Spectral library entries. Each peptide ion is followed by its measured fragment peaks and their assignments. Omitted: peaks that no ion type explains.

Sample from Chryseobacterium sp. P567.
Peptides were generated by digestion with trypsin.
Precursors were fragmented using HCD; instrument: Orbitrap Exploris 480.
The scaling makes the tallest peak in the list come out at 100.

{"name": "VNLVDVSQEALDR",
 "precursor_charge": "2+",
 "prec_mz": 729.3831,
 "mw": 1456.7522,
 "masses": [112.0867, 158.0923, 169.0970, 175.1188, 185.1646, 186.1235, 187.1075, 197.0919, 200.1393, 213.1595, 214.1185, 215.1027, 216.0974, 228.1342, 273.1194, 290.1456, 299.2075, 309.1916, 310.1761, 314.1710, 327.2025, 328.1863, 329.1457, 345.1407, 386.2047, 398.2752, 403.2296, 409.2437, 416.1771, 426.2716, 442.2293, 457.2408, 474.2668, 524.2708, 541.2964, 603.3094, 714.3398, 731.3669, 818.3984, 899.4579, 917.4670, 1014.4827, 1015.4691, 1032.4939, 1113.5547, 1131.5629, 1244.6464, 1358.6874],
 "heights": [1, 2, 8, 29, 7, 6, 3, 14, 9, 3, 100, 3, 3, 6, 3, 4, 2, 2, 3, 2, 34, 6, 2, 2, 2, 1, 4, 1, 2, 1, 3, 1, 12, 1, 3, 7, 2, 8, 41, 1, 34, 3, 4, 83, 2, 42, 17, 2],
 "label": ["R-NH3 immonium", "y1-NH3", "VS-H2O internal", "y1", "LV-CO internal", "a2", "VS internal", "b2-NH3", "NL-CO internal", "LV internal", "b2", "VD internal", "SQ internal", "NL internal", "y2-NH3", "y2", "a3", "b3-H2O", "b3-NH3", "VDV internal", "b3", "LVD internal", "QEA internal", "SQE internal", "y3-NH3", "a4", "y3", "b4-NH3", "SQEA internal", "b4", "NLVD internal", "y4-NH3", "y4", "b5-NH3", "b5", "y5", "y6-NH3", "y6", "y7", "y8-H2O", "y8", "y9-H2O", "y9-NH3", "y9", "y10-H2O", "y10", "y11", "y12"]}
Posterior probability: 0.99

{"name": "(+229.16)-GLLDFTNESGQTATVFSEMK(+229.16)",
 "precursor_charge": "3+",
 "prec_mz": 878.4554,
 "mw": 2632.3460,
 "masses": [120.0807, 230.1701, 376.2758, 400.2761, 507.3152, 513.3602, 628.3879, 636.3574, 723.3900, 775.4553, 870.4575, 876.5048, 969.5253, 990.5400, 1070.5728, 1119.5889, 1206.6252, 1263.6421, 1391.6991],
 "heights": [47, 100, 91, 14, 37, 12, 50, 25, 48, 29, 83, 22, 18, 17, 19, 37, 20, 11, 11],
 "label": ["F immonium", "tag ion", "y1", "b2", "y2", "b3", "b4", "y3", "y4", "b5", "y5", "b6", "y6", "b7", "y7", "b8", "b9", "b10", "b11"]}
Posterior probability: 0.99